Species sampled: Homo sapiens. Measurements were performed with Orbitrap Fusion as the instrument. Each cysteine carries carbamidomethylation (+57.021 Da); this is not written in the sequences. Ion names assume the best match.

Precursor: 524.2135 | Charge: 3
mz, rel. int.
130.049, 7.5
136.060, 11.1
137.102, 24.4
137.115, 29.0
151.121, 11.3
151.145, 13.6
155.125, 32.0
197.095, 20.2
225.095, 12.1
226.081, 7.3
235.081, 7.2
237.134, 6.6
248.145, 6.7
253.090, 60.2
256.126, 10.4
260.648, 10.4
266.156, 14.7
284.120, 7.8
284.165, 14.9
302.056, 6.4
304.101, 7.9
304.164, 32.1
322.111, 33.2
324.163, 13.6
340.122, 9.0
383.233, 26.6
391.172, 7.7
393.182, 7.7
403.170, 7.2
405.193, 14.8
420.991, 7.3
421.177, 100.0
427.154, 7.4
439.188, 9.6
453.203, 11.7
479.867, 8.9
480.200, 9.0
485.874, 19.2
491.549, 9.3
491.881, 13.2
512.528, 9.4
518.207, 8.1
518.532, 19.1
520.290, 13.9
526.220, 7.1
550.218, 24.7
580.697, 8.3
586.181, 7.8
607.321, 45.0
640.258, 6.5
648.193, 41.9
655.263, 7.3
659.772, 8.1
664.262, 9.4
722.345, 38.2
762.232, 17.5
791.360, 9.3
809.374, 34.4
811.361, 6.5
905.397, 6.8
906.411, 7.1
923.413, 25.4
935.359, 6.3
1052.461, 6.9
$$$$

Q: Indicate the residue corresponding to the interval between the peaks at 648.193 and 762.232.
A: The two peaks differ by 114.039; this matches asparagine (N), residue mass 114.043.

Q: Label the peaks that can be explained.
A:
155.13 → y1
284.17 → y2
383.23 → y3
520.29 → y4
260.65 → y4++
607.32 → y5
304.16 → y5++
722.35 → y6
809.37 → y7
405.19 → y7++
923.41 → y8
1052.46 → y9
253.09 → b2
648.19 → b5
762.23 → b6
137.12 → y1-H2O
266.16 → y2-H2O
791.36 → y7-H2O
453.20 → y8-H2O++
235.08 → b2-H2O
322.11 → b3-H3PO4
421.18 → b4-H3PO4
550.22 → b5-H3PO4
664.26 → b6-H3PO4
586.18 → b10-NH3++
225.10 → a2
491.55 → p-H3PO4+++
518.21 → p-H2O+++
518.53 → p-NH3+++
237.13 → internal-HV
324.16 → internal-SHV
340.12 → internal-DSH
427.15 → internal-SDSH
439.19 → internal-DSHV
491.88 → p-H3PO4+++ iso1

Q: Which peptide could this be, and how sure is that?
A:
- HDS[Phospho]VENSDSHVEK[Label:13C(6)15N(2)], confident

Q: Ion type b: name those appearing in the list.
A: b2, b5 and b6.

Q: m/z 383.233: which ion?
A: The ion at m/z 383.233 is y3, corresponding to the last 3 residues (VEK), charge 1+.